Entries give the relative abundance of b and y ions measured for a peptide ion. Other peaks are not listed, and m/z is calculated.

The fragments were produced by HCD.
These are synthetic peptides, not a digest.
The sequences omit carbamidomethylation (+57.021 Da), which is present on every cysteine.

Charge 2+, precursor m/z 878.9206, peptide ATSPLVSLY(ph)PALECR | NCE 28
175.12 ... 2% y1
335.15 ... 4% y2
357.18 ... 2% b4
464.19 ... 5% y3
470.26 ... 9% b5
569.33 ... 10% b6
644.29 ... 2% y10 2+
745.37 ... 39% y6
749.36 ... 29% y12 2+
792.88 ... 6% y13 2+
988.40 ... 23% y7
1012.48 ... 2% b9
1101.48 ... 20% y8
1188.51 ... 100% y9
1287.58 ... 20% y10
1497.72 ... 1% y12

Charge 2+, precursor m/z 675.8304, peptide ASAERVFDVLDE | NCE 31
148.06 ... 36% y1
159.08 ... 6% b2
263.09 ... 100% y2
376.17 ... 16% y3
438.71 ... 17% b8 2+
475.24 ... 3% y4
488.25 ... 9% b9 2+
515.26 ... 8% b5
544.79 ... 1% b10 2+
602.30 ... 1% b11 2+
614.33 ... 8% b6
761.39 ... 16% b7
876.42 ... 76% b8
975.49 ... 77% b9
992.50 ... 1% y8
1088.57 ... 51% b10
1121.55 ... 1% y9
1192.58 ... 2% y10
1203.60 ... 14% b11

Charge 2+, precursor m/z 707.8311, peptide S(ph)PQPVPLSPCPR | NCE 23
265.06 ... 9% b2
272.17 ... 4% y2
393.12 ... 52% b3
413.72 ... 7% y7 2+
490.17 ... 1% b4
511.78 ... 7% y9 2+
529.26 ... 15% y4
575.81 ... 18% y10 2+
589.24 ... 45% b5
616.29 ... 18% y5
624.33 ... 4% y11 2+
729.37 ... 2% y6
799.38 ... 5% b7
826.42 ... 95% y7
886.41 ... 2% b8
925.49 ... 3% y8
1022.55 ... 100% y9
1150.60 ... 1% y10

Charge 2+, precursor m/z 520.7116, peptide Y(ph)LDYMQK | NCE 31
147.11 ... 38% y1
275.17 ... 20% y2
357.12 ... 44% b2
406.21 ... 31% y3
472.15 ... 12% b3
569.28 ... 31% y4
684.30 ... 100% y5
797.39 ... 16% y6

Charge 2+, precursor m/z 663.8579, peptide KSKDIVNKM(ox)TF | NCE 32
166.09 ... 15% y1
216.13 ... 38% b2
267.13 ... 47% y2
344.23 ... 28% b3
414.17 ... 25% y3
457.28 ... 13% b8 2+
459.26 ... 25% b4
530.79 ... 32% b9 2+
542.26 ... 21% y4
556.29 ... 9% y9 2+
572.34 ... 48% b5
581.32 ... 51% b10 2+
599.81 ... 11% y10 2+
656.31 ... 34% y5
671.41 ... 61% b6
755.38 ... 28% y6
785.45 ... 49% b7
868.46 ... 21% y7
913.55 ... 100% b8
983.49 ... 21% y8
1060.58 ... 10% b9
1111.58 ... 13% y9
1198.61 ... 20% y10

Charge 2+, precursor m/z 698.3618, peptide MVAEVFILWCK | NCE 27
147.11 ... 9% y1
231.12 ... 44% b2
302.15 ... 12% b3
307.14 ... 21% y2
431.20 ... 20% b4
493.22 ... 31% y3
606.31 ... 13% y4
719.39 ... 12% y5
866.46 ... 61% y6
965.53 ... 28% y7
1094.57 ... 24% y8
1165.61 ... 100% y9

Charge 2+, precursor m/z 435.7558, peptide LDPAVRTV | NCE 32
219.13 ... 1% y2
229.12 ... 12% b2
321.70 ... 100% y6 2+
375.24 ... 7% y3
474.30 ... 36% y4
545.34 ... 73% y5
642.39 ... 74% y6
757.42 ... 3% y7

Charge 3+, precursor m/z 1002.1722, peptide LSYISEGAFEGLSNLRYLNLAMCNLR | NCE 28
175.12 ... 4% y1
201.12 ... 9% b2
364.19 ... 27% b3
477.27 ... 4% b4
564.30 ... 1% b5
693.32 ... 3% y5
712.37 ... 3% y11 2+
764.35 ... 3% y6
768.91 ... 1% y12 2+
821.40 ... 1% b8
825.93 ... 3% y13 2+
869.44 ... 10% b16 2+
877.44 ... 3% y7
925.99 ... 4% y15 2+
954.50 ... 29% y16 2+
991.48 ... 4% y8
1019.02 ... 19% y17 2+
1092.56 ... 34% y18 2+
1128.07 ... 14% y19 2+
1156.59 ... 61% y20 2+
1221.11 ... 29% y21 2+
1222.12 ... 26% b22 2+
1264.62 ... 100% y22 2+
1267.62 ... 3% b12
1321.16 ... 20% y23 2+
1402.70 ... 4% y24 2+
1446.21 ... 3% y25 2+